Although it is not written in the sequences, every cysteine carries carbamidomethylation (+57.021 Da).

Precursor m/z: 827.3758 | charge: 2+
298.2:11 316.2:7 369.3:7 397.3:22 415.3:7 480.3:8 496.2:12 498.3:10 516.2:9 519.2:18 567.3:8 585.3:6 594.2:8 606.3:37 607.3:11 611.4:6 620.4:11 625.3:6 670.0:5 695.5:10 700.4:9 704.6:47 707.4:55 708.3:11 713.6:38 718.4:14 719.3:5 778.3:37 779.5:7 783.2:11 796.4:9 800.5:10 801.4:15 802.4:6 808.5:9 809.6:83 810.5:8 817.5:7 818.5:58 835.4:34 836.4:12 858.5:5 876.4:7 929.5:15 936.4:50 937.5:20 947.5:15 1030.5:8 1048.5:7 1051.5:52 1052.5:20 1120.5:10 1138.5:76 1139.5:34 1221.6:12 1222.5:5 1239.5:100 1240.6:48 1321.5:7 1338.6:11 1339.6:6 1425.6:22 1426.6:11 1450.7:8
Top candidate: VESVTSDTGATSGEEGK
Reliability: 0.99
Elemental formula: C65H108N18O32 | Explained intensity: 79% | Bonds covered: 12 of 16 | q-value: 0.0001 | Order not fixed by the main ion series: V1-E2, G13-E15, G16-K17
Peak annotations: 519.2 [y5+], 606.3 [y6+], 707.4 [y7+], 778.3 [y8+], 835.4 [y9+], 936.4 [y10+], 1051.5 [y11+], 1138.5 [y12+], 1239.5 [y13+], 620.4 [y13++], 1338.6 [y14+], 670.0 [y14++], 1425.6 [y15+], 713.6 [y15++], 415.3 [b4+], 516.2 [b5+], 718.4 [b7+], 876.4 [b9+], 947.5 [b10+], 1048.5 [b11+], 1450.7 [b15+], 817.5 [y9-H2O+], 1120.5 [y12-H2O+], 1221.6 [y13-H2O+], 611.4 [y13-H2O++], 298.2 [b3-H2O+], 397.3 [b4-H2O+], 498.3 [b5-H2O+], 585.3 [b6-H2O+], 700.4 [b7-H2O+], 801.4 [b8-H2O+], 858.5 [b9-H2O+], 929.5 [b10-H2O+], 1030.5 [b11-H2O+], 818.5 [precursor-H2O++], 607.3 [y6+ isotope], 708.3 [y7+ isotope], 719.3 [b7+ isotope], 779.5 [y8+ isotope], 836.4 [y9+ isotope], 937.5 [y10+ isotope], 1052.5 [y11+ isotope], 1139.5 [y12+ isotope], 1240.6 [y13+ isotope], 1339.6 [y14+ isotope], 1426.6 [y15+ isotope]

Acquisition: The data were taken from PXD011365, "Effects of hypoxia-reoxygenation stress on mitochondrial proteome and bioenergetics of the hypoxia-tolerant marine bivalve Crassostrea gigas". The origin of the sample is Magallana gigas. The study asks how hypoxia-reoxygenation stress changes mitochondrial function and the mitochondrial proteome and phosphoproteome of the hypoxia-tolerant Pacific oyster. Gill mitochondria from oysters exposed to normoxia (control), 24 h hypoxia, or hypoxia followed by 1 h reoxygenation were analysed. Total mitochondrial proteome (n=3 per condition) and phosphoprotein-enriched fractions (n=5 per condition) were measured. Conditions of this sample: material: gill mitochondria; extract: phosphoprotein-enriched mitochondrial proteins. Digestion was done with trypsin. Fragment tolerance: 0.5 m/z.